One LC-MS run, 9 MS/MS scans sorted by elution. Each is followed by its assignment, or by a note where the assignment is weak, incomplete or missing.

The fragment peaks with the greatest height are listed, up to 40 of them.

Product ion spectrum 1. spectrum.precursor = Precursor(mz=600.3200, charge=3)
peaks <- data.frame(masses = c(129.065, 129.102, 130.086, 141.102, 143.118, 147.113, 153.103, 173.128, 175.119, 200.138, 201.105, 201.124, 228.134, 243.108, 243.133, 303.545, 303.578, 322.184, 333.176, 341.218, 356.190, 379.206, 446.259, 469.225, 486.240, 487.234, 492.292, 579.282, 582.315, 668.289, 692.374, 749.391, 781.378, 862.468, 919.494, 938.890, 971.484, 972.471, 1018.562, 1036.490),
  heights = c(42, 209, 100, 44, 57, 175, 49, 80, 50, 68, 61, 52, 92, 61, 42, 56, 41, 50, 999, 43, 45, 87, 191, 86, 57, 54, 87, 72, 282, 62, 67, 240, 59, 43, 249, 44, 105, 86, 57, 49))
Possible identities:
1. VAHALAEGLGVIAC(triox)IGEK	85%
2. something unlisted	15%
Formula: C77H131N21O26S
Mass error: +4.8 ppm
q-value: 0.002
Organism: Bos taurus
Interpreted peaks:
129.102: y1-H2O
130.086: y1-NH3
143.118: a2
147.113: y1
153.103: b2-H2O
228.134: int GLG
322.184: int HAL
333.176: y3
341.218: int GVIA
379.206: b4
446.259: y4
492.292: b5
668.289: y6
692.374: b7
749.391: b8
781.378: y7
862.468: b9
919.494: b10
1018.562: b11

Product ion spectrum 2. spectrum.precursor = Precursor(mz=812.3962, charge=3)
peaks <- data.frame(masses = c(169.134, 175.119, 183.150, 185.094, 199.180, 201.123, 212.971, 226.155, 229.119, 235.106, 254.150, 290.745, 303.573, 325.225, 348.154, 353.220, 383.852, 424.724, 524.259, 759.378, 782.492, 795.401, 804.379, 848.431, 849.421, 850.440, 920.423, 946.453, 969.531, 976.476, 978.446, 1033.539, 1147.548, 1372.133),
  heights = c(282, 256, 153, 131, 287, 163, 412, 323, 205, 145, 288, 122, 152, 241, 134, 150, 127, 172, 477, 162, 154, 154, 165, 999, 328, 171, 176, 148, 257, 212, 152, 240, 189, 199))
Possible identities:
1. GPVVMAEDFLDIN(deam)GQPINPHDR	45%
2. GPVVMAEDFLDINGQPINPHDR picked at isotope +1	35%
3. GPVVMAEDFLDINGQ(deam)PINPHDR	5%
The extra dalton could be deamidation or an isotope peak.
Organism: Bos taurus
Interpreted peaks (first sequence):
175.119: y1
226.155: a3
254.150: b3
325.225: a4
353.220: b4
424.724: y7++
524.259: y4
848.431: y7
946.453: b9
976.476: y17++

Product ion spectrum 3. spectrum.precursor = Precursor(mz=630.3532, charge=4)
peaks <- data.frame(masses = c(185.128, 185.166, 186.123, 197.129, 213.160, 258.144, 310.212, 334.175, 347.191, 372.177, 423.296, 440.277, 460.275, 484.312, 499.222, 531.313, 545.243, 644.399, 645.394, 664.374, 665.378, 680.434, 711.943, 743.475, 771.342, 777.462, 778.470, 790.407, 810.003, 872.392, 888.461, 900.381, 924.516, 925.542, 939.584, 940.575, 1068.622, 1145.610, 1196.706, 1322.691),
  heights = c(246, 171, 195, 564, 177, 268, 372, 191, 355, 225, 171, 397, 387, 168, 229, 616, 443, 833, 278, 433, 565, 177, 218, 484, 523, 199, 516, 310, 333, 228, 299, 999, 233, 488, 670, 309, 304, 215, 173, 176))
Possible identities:
1. AW(ox)RDPEEPVLLKEPVVLALAEK	70%
2. something unlisted	30%
Interpreted peaks:
185.128: int LA
185.166: int VL-CO
197.129: int PV
213.160: int VL
258.144: y2-H2O
310.212: int PVL
347.191: y3
423.296: int PVLL
460.275: y4
484.312: int LLKE
499.222: b8++
531.313: y5
545.243: b4
644.399: y6
680.434: int PVLLKE
711.943: y13++
743.475: y7
771.342: b6
790.407: b13++
810.003: y15++
872.392: a7
888.461: b15++
900.381: b7
939.584: y9
1068.622: y10
1196.706: y11
1322.691: b11

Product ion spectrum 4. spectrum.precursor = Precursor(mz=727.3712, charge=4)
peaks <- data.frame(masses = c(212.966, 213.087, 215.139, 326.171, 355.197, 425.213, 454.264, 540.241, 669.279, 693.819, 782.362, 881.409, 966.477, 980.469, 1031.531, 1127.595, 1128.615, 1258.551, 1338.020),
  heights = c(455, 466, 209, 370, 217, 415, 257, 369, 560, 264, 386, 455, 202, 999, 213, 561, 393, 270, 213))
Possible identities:
1. SALTVQFVQGIFVEKYDPTIEDSYR picked at isotope +1	90%
Formula: C133H201N31O42
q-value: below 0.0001
Interpreted peaks:
213.087: int DP
215.139: int LT
355.197: b4-H2O
425.213: y3
454.264: b5-H2O
540.241: y4
669.279: y5
693.819: y11++
782.362: y6
881.409: y14++
966.477: y16++
980.469: y8
1031.531: b10
1127.595: b11-NH3
1258.551: y10

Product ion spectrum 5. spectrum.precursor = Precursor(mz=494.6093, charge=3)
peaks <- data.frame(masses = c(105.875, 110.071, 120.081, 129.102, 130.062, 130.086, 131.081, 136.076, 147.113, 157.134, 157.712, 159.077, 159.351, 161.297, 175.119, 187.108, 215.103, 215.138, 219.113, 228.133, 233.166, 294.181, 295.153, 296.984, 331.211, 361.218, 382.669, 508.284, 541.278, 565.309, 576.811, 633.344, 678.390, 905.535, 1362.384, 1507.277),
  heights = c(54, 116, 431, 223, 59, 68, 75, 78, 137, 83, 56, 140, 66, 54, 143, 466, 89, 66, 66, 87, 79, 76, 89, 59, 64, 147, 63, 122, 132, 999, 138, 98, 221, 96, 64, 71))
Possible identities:
1. ASSAFLNLIGFVSR	99%
Formula: C68H108N18O19
Mass error: +1.5 ppm
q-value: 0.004
Organism: Bos taurus
Interpreted peaks:
120.081: imm. F
131.081: a2
159.077: b2
175.119: y1
187.108: int VS
219.113: int AF
228.133: int LN
361.218: y3
508.284: y4
565.309: y5
678.390: y6

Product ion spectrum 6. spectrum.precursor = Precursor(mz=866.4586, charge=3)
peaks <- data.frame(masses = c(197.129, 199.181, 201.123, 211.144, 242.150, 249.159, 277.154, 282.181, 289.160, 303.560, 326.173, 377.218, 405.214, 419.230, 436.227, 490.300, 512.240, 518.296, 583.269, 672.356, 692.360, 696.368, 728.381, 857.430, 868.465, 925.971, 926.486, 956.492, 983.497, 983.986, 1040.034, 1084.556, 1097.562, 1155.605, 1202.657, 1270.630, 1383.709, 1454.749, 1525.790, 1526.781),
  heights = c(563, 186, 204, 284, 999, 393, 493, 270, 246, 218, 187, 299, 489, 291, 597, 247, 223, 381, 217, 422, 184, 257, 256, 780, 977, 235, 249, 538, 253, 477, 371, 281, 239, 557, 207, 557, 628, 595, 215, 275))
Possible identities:
1. AAVYLLDDPLAALDAQVGQHVFNR picked at isotope +1	99%
Formula: C117H182N32O35
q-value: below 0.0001
Organism: Bos taurus
Interpreted peaks:
211.144: int PL
242.150: b3
249.159: int YL-CO
277.154: int YL
282.181: int PLA
289.160: y2
326.173: int DPL
377.218: a4
405.214: b4
436.227: y3
490.300: a5
518.296: b5
672.356: y5
692.360: y12++
857.430: y7
868.465: y16++
925.971: y17++
956.492: y8
983.497: y18++
1040.034: y19++
1084.556: y9
1155.605: y10
1270.630: y11
1383.709: y12
1454.749: y13
1525.790: y14
1526.781: y14 iso1

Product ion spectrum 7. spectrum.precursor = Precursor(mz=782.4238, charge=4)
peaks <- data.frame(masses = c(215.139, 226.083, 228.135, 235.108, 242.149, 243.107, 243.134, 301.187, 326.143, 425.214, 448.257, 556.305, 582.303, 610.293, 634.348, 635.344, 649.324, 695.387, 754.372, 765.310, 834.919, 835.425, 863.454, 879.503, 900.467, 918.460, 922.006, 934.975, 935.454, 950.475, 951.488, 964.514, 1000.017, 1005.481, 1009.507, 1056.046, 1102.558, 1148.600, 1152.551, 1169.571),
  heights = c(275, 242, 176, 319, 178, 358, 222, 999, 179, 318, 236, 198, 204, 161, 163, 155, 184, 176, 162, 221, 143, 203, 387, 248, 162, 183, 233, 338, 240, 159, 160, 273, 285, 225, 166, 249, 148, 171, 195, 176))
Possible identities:
1. NQTVLLEDGQALPFSHLILATGSTGLFPGK picked at isotope +2	90%
Formula: C142H226N36O43
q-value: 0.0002
Organism: Bos taurus
Interpreted peaks:
215.139: int LE-CO
226.083: b2-NH3
235.108: int FS
243.107: b2
243.134: int LE
301.187: y3
326.143: b3-H2O
425.214: b4-H2O
448.257: y4
556.305: b5
582.303: int PFSHL
695.387: int PFSHLI
863.454: y9
922.006: y18++
964.514: y10
1152.551: b11-NH3
1169.571: b11

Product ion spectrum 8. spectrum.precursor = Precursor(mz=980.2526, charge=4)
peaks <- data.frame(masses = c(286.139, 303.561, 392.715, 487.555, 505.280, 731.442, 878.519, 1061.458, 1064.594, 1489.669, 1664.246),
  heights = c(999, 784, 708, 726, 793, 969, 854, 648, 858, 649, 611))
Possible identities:
1. DLGLSAVQSPSGLVGVYNGETLVYEESSWFIINMIK picked at isotope +2	50%
2. DLGLSAVQSPSGLVGVYN(deam)GETLVYEESSWFIINMIK picked at isotope +1	5%
3. something unlisted	45%
The extra dalton could be deamidation or an isotope peak.
Interpreted peaks (first sequence):
286.139: b3
505.280: y4
731.442: y6
878.519: y7
1064.594: y8

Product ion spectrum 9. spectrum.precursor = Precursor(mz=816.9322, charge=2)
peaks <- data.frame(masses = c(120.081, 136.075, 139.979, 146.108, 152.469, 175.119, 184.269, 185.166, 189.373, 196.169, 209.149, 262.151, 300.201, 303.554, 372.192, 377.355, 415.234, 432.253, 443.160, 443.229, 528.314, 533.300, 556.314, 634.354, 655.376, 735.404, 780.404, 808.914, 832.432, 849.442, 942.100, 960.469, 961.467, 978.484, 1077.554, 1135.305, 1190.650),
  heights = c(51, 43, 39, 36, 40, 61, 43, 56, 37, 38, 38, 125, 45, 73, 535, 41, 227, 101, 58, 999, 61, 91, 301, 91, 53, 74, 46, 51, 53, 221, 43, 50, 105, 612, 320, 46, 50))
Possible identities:
1. AKGGGALVENTTTGLSR picked at isotope +1	90%
Formula: C67H118N22O25
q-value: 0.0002
Organism: Bos taurus
Interpreted peaks:
175.119: y1
262.151: y2
415.234: y4-NH3
432.253: y4
533.300: y5
634.354: y6
735.404: y7
832.432: y8-NH3
849.442: y8
960.469: y9-H2O
961.467: y9-NH3
978.484: y9
1077.554: y10
1190.650: y11

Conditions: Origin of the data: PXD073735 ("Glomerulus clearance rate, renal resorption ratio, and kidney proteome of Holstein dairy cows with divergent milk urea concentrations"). This sample is of Bos taurus origin. Conditions of this sample: strain: German Holstein; material: kidney cortex and medulla; medium: total mixed ration, 15% crude protein. Protein cleavage by trypsin. For these measurements the instrument was Q Exactive HF.